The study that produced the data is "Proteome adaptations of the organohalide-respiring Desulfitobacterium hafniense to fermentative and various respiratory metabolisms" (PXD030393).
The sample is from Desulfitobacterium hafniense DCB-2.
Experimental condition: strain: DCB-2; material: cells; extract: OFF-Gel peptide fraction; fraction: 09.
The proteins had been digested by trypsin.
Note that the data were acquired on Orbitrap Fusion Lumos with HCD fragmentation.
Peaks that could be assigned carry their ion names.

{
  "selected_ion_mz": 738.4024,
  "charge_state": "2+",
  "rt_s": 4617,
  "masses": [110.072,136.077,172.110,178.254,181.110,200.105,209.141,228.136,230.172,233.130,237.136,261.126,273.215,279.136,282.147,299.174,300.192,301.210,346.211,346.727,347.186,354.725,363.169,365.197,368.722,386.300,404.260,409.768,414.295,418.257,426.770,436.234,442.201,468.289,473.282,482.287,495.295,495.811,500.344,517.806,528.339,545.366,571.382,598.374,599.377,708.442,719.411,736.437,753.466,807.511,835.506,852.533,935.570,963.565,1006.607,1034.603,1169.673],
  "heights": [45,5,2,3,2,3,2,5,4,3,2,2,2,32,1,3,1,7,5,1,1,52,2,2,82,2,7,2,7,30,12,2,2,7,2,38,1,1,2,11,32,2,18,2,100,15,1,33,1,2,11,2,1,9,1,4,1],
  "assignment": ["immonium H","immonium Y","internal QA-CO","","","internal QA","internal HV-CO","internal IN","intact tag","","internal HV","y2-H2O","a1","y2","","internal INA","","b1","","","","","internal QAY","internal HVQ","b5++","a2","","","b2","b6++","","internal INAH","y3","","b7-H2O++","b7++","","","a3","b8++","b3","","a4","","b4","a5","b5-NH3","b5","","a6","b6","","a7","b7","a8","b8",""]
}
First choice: [+229.1629]-AINAHVQAYPY
ID confidence: 99%
Precursor mass error: +8.9 ppm | Explained intensity: 83% | Bonds covered: 9 of 10 | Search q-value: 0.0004 | Organism: Desulfitobacterium hafniense | Precursor neutral mass: 1474.790 Da | Specificity: one end was not made by the enzyme | Residues the ladder does not order: P10-Y11